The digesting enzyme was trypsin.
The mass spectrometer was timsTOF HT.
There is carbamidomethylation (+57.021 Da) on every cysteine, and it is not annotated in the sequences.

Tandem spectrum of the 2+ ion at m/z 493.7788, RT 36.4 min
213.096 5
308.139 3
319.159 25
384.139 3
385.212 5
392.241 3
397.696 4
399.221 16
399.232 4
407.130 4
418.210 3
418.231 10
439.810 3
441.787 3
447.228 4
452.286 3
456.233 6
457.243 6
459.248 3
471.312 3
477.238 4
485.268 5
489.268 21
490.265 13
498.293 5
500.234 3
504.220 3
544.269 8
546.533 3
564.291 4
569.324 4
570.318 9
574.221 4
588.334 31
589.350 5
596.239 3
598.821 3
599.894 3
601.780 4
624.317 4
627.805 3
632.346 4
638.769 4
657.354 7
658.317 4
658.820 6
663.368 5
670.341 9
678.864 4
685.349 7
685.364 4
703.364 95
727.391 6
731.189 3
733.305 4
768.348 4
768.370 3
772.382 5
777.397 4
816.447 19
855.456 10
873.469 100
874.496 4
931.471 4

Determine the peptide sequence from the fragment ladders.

The neutral mass of the precursor (m/z 493.7788, 2+) is 985.543 Da.

From a start of water plus a proton (19.018), the y ions read from the C-terminal end:
y? 319.159: +300.141 = possibly H + Y, or N + W
y? 418.231: +99.072 = V
y? 489.268: +71.037 = A
y? 588.334: +99.066 = V
y? 703.364: +115.030 = D
y? 816.447: +113.083 = L/I
y? 873.469: +57.022 = G
Mass difference, last y ion to MH+: 113.08 = L/I

b ions read from the N-terminal end; the starting point is a proton (1.007):
b? 399.221: +398.214 = a stretch of undetermined residues
b? 498.293: +99.072 = V
b? 569.324: +71.031 = A

From these steps alone: LGLDVAV[300.141 Da]. I and L are not distinguished.

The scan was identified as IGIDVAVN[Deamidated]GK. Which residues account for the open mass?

The gap of 300.141 is N[Deamidated]GK, calculated 300.143.
The peptide's calculated mass is 985.544 Da.

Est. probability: 95%
Peak labels:
319.159,y3
385.212,int(GIDV)
399.221,b4
418.231,y4
485.268,parent-NH3^2
489.268,y5
498.293,b5
569.324,b6
588.334,y6
685.349,y7-H2O
703.364,y7
816.447,y8
855.456,y9-H2O
873.469,y9